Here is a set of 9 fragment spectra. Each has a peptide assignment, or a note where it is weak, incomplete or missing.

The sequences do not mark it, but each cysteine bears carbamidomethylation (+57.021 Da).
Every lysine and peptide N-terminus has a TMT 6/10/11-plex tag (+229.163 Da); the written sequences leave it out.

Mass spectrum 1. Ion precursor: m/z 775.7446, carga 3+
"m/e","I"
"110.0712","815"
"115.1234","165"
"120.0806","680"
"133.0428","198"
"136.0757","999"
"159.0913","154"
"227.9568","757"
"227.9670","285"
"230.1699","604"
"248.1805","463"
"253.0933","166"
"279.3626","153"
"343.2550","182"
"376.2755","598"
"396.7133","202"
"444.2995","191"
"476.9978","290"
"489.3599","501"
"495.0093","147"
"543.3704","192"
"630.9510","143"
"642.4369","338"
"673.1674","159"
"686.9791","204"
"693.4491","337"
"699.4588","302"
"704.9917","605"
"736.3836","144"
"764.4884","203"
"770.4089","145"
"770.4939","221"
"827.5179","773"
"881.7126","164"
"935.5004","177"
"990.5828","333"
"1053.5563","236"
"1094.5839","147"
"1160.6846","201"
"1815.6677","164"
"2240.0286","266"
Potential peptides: none found
Observed mass: 2324.212 Da

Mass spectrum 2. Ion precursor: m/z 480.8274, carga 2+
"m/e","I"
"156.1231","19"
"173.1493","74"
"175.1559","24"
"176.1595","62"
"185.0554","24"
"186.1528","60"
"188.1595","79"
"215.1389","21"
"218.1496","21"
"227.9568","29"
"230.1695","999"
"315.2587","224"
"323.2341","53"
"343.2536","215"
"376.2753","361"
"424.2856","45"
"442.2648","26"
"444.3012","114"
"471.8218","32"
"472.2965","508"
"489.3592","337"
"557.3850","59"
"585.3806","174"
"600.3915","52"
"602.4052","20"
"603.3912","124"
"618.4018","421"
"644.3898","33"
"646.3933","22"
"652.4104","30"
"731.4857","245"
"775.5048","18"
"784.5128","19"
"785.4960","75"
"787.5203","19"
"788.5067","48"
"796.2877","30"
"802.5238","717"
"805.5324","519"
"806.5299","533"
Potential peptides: no confident match
Observed mass: 959.640 Da

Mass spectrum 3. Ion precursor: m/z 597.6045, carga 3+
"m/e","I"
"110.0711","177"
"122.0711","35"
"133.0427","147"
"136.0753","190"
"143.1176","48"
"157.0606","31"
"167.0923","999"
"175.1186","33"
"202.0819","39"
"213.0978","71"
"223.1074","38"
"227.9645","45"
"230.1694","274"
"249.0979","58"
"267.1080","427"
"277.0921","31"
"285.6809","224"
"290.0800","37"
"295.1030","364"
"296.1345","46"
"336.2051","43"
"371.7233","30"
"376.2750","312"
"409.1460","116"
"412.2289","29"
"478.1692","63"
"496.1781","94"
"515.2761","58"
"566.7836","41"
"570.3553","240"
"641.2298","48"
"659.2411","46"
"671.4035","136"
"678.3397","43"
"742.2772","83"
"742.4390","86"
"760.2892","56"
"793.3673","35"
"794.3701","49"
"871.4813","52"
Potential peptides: unassigned
Observed mass: 1789.792 Da

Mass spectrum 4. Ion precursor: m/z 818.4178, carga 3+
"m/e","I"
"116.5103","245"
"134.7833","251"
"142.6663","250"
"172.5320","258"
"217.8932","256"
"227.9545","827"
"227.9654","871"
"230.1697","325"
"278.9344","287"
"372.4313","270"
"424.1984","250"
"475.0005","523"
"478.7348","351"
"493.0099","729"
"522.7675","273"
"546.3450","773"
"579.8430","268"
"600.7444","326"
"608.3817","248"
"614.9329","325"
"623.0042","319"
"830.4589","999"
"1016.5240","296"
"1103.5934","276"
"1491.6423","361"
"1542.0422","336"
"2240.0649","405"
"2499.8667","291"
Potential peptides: no peptide assigned
Observed mass: 2452.232 Da

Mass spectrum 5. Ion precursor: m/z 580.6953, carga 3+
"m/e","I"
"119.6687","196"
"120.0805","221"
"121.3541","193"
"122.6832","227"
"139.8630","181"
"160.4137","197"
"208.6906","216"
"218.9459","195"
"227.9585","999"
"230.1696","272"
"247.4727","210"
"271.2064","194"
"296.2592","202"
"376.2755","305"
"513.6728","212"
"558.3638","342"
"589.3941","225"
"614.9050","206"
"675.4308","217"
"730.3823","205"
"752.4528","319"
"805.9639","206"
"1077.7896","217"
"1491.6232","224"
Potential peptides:
1) LVFYVTLADIK (confidence 75%)
Observed mass: 1739.064 Da
Interpreted peaks: 120.0805 is immonium F, 230.1696 is tag ion, 376.2755 is y1, 589.3941 is b3, 675.4308 is y4, 752.4528 is b4

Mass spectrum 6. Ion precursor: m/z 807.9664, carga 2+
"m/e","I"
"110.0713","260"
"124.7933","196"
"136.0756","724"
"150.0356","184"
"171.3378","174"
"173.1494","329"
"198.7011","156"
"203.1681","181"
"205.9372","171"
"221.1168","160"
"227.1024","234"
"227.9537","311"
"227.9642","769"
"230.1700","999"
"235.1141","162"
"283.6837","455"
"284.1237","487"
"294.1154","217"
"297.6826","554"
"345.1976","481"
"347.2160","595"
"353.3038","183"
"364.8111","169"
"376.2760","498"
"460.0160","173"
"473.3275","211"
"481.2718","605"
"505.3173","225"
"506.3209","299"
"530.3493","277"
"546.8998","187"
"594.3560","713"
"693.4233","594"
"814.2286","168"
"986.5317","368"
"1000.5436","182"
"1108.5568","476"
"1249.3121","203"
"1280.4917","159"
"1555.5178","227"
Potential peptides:
1) DIPGPNYVGPK (confidence 75%)
Observed mass: 1613.918 Da
Interpreted peaks: 136.0756 is immonium Y, 230.1700 is tag ion, 345.1976 is b1, 376.2760 is y1, 473.3275 is y2, 530.3493 is y3

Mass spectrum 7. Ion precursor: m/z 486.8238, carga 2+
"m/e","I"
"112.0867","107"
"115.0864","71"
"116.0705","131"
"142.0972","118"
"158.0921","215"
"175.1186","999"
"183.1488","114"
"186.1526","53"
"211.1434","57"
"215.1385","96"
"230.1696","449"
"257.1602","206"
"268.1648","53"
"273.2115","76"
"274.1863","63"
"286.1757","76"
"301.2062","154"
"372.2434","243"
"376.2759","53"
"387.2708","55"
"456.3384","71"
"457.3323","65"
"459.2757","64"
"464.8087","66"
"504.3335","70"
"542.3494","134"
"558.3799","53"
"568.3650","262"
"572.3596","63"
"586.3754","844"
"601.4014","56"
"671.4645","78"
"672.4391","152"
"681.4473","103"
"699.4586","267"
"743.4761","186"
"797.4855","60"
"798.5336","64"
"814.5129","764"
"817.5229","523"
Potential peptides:
1) AAITIVR (confidence 60%)
Observed mass: 971.633 Da
Interpreted peaks: 112.0867 is immonium R-NH3, 158.0921 is y1-NH3, 175.1186 is y1, 215.1385 is int(IT), 230.1696 is tag ion, 257.1602 is y2-NH3, 268.1648 is int(AIT-H2O), 273.2115 is a1, 274.1863 is y2, 286.1757 is int(AIT), 301.2062 is b1, 372.2434 is b2, 387.2708 is y3, 457.3323 is a3, 558.3799 is a4, 568.3650 is b4-H2O, 586.3754 is b4, 601.4014 is y5, 671.4645 is a5, 672.4391 is y6, 681.4473 is b5-H2O, 699.4586 is b5, 798.5336 is b6

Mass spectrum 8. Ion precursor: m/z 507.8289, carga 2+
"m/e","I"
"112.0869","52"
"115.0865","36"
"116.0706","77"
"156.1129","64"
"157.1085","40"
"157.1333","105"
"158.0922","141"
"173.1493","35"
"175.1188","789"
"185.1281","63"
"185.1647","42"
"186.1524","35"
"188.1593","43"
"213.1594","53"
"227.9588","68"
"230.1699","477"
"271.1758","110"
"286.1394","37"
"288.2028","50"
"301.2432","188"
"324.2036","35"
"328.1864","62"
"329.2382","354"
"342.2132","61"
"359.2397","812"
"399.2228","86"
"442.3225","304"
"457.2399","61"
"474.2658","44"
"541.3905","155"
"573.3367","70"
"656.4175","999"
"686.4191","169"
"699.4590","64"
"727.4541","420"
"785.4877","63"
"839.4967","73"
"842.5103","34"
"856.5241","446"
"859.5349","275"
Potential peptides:
1) VLVDAIR (confidence 95%)
Explained intensity: 82%
Observed mass: 1013.643 Da
Interpreted peaks: 112.0869 is immonium R-NH3, 157.1085 is y1-H2O, 157.1333 is int(AI-CO), 158.0922 is y1-NH3, 175.1188 is y1, 185.1281 is int(AI), 185.1647 is int(LV-CO), 213.1594 is int(LV), 230.1699 is tag ion, 271.1758 is y2-NH3, 286.1394 is int(VDA), 288.2028 is y2, 301.2432 is a1, 328.1864 is int(LVD), 329.2382 is b1, 342.2132 is y3-NH3, 359.2397 is y3, 399.2228 is int(LVDA), 442.3225 is b2, 457.2399 is y4-NH3, 474.2658 is y4, 541.3905 is b3, 573.3367 is y5, 656.4175 is b4, 686.4191 is y6, 699.4590 is a5, 727.4541 is b5

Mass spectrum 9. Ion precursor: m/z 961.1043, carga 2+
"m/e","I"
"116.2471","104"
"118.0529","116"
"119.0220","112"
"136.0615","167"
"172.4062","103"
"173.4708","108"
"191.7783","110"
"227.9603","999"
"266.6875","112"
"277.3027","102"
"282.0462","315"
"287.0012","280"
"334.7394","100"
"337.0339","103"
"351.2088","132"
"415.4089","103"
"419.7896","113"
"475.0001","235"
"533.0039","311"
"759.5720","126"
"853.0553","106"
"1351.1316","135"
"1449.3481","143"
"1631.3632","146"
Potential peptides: no confident match
Observed mass: 1920.194 Da

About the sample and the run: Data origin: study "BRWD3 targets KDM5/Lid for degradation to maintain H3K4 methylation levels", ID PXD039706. Species of origin: Drosophila melanogaster. Sample details: material: embryos; time: 18-24 h after egg laying; extract: anti-HA immunoprecipitation; mixed conditions: BRWD3-HA IP and Oregon-R control IP, 3 replicates each. The proteins had been digested by trypsin. Peptides were fragmented with HCD and the spectra were recorded on Orbitrap Fusion.